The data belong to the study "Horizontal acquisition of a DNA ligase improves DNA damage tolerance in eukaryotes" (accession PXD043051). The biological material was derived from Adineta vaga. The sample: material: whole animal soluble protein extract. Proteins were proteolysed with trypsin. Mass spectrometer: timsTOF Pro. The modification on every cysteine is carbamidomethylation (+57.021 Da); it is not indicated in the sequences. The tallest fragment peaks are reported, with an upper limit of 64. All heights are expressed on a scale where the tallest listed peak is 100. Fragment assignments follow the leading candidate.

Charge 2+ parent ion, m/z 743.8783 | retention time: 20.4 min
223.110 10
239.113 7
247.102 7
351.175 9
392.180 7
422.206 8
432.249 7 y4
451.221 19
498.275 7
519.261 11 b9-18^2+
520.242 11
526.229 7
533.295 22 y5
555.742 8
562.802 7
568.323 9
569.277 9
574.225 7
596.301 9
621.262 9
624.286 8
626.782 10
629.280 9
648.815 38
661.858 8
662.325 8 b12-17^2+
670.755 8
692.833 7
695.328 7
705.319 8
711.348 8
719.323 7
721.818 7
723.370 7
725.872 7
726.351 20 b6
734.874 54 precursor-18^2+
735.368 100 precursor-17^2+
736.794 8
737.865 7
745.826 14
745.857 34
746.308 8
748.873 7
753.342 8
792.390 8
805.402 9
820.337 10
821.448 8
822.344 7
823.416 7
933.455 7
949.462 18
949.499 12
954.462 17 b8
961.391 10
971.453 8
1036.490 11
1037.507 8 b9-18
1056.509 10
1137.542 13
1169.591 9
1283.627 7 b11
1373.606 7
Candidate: QRPSQEIDTLN(+0.98)GK
ID confidence: 30%